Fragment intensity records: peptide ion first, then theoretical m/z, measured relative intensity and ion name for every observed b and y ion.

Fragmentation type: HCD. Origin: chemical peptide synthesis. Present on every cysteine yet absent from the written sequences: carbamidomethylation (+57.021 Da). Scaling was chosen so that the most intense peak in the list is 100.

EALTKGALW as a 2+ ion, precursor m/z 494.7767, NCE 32
201.087 = 21 [b_2]
205.097 = 100 [y_1]
314.171 = 3 [b_3]
318.181 = 15 [y_2]
415.219 = 2 [b_4]
446.240 = 1 [y_4]
543.314 = 2 [b_5]
574.335 = 20 [y_5]
600.335 = 2 [b_6]
671.372 = 11 [b_7]
675.382 = 40 [y_6]
784.456 = 7 [b_8]
788.466 = 19 [y_7]
859.504 = 2 [y_8]

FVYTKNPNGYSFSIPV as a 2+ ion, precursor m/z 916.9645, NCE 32
215.139 = 100 [y_2]
247.144 = 15 [b_2]
328.223 = 2 [y_3]
410.207 = 4 [b_3]
511.255 = 4 [b_4]
639.350 = 1 [b_5]
753.393 = 8 [b_6]
964.489 = 1 [b_8]
1021.510 = 2 [b_9]
1184.573 = 3 [b_10]
1271.605 = 1 [b_11]
1505.706 = 1 [b_13]
1618.790 = 2 [b_14]

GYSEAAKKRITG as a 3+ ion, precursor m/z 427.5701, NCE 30
221.092 = 5 [b_2]
351.735 = 2 [y_6++]
387.253 = 4 [y_7++]
422.772 = 18 [y_8++]
446.272 = 3 [y_4]
487.293 = 6 [y_9++]
530.809 = 100 [y_10++]
574.367 = 7 [y_5]
612.341 = 2 [y_11++]
702.462 = 5 [y_6]
773.499 = 4 [y_7]
844.536 = 4 [y_8]

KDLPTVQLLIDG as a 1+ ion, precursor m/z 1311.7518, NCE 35
244.129 = 18 [b_2]
304.150 = 2 [y_3]
357.213 = 49 [b_3]
417.234 = 3 [y_4]
530.318 = 1 [y_5]
555.314 = 20 [b_5]
654.382 = 88 [b_6]
658.377 = 4 [y_6]
782.441 = 73 [b_7]
895.525 = 100 [b_8]
955.546 = 9 [y_9]
1008.609 = 92 [b_9]
1068.630 = 3 [y_10]
1121.693 = 42 [b_10]
1236.720 = 21 [b_11]

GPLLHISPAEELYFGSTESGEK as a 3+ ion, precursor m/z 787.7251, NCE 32
147.113 = 7 [y_1]
155.081 = 3 [b_2]
268.166 = 4 [b_3]
333.177 = 10 [y_3]
408.242 = 4 [b_8++]
420.209 = 29 [y_4]
443.761 = 9 [b_9++]
471.214 = 3 [y_9++]
508.282 = 19 [b_10++]
518.309 = 8 [b_5]
549.251 = 9 [y_5]
572.803 = 43 [b_11++]
629.346 = 11 [b_12++]
631.393 = 21 [b_6]
650.299 = 13 [y_6]
710.877 = 3 [b_13++]
718.425 = 25 [b_7]
737.331 = 25 [y_7]
738.330 = 7 [y_13++]
794.353 = 100 [y_8]
815.477 = 2 [b_8]
886.515 = 14 [b_9]
941.421 = 86 [y_9]
1015.557 = 23 [b_10]
1047.505 = 1 [y_19++]
1104.484 = 47 [y_10]
1144.600 = 58 [b_11]
1217.568 = 7 [y_11]
1257.684 = 27 [b_12]
1346.611 = 2 [y_12]
1420.747 = 7 [b_13]